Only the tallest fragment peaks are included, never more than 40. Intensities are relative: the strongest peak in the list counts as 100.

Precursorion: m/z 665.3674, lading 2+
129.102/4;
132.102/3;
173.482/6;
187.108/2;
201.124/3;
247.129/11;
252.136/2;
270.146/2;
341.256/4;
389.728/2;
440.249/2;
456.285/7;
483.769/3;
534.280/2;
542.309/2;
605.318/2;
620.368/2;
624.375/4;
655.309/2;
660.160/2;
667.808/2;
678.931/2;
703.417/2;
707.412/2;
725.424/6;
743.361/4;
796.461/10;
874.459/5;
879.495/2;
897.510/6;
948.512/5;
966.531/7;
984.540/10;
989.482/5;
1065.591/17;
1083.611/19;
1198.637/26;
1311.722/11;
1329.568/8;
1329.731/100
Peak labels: 132.102 -> y1+ +L, 247.129 -> y2+ +D, 534.280 -> y5+ +TSV, 605.318 -> y6+ +A, 874.459 -> y9+ +PAT, 989.482 -> y10+ +D, 341.256 -> b3+ +KVI, 456.285 -> b4+ +D, 624.375 -> b6+ +PA, 725.424 -> b7+ +T, 796.461 -> b8+ +A, 897.510 -> b9+ +T, 984.540 -> b10+ +S, 1083.611 -> b11+ +V, 542.309 -> b11++, 1198.637 -> b12+ +D, 707.412 -> b7-H2O+, 389.728 -> b8-H2O++, 879.495 -> b9-H2O+, 440.249 -> b9-H2O++, 966.531 -> b10-H2O+, 483.769 -> b10-H2O++, 1065.591 -> b11-H2O+, 1329.731 -> prec+, 187.108 -> int(SV), 252.136 -> int(PAT-H2O), 270.146 -> int(PAT)
Likeliest peptide: KVIDPATATSVDL
Confidence: 99%
Modifications: none
Elemental formula: C58H100N14O21
Calculated monoisotopic mass: 1328.7187 Da
Species: Homo sapiens
Precursor neutral mass: 1328.720 Da
Residues the ladder does not order: K1-I3, P5-A6

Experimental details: Sample source (organism): Homo sapiens. Protease: none. Note that the instrument was Orbitrap Fusion.